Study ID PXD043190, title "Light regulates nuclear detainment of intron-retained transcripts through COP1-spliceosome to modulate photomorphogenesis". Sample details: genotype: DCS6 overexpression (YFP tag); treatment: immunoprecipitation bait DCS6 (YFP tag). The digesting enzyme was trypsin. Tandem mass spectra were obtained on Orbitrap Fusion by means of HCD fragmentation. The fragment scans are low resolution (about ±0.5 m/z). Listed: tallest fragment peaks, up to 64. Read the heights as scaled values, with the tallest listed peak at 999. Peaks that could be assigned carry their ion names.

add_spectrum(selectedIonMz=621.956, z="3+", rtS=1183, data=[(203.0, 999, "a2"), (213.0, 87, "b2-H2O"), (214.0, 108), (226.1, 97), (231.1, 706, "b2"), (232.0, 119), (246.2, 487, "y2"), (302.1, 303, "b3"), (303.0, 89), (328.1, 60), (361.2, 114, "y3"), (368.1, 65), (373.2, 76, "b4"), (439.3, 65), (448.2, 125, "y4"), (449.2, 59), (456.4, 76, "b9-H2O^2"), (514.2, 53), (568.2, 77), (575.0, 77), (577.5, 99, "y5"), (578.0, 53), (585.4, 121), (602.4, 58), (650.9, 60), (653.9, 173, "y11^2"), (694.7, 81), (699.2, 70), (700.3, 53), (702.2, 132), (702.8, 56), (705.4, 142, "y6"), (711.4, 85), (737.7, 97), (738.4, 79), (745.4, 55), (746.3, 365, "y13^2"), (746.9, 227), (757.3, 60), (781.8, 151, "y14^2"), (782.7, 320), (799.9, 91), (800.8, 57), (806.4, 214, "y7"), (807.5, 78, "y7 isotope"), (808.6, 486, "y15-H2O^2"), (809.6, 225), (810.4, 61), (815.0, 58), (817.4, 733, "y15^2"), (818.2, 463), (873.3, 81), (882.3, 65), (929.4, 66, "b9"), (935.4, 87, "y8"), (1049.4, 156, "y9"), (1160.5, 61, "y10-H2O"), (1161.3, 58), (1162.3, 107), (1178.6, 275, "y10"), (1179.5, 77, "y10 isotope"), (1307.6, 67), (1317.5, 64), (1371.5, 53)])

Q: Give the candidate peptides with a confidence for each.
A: TEAAANKENETQESDVK
Match probability: 99%

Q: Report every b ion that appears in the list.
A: b2, b3, b4 and b9.

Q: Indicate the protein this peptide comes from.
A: Methyl-CpG-binding domain-containing protein 10 (MBD10, Q9XI36), residues 328 to 344 (not unique: other genes encoding it, 2).

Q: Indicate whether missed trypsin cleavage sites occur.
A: After K7; 1 in total.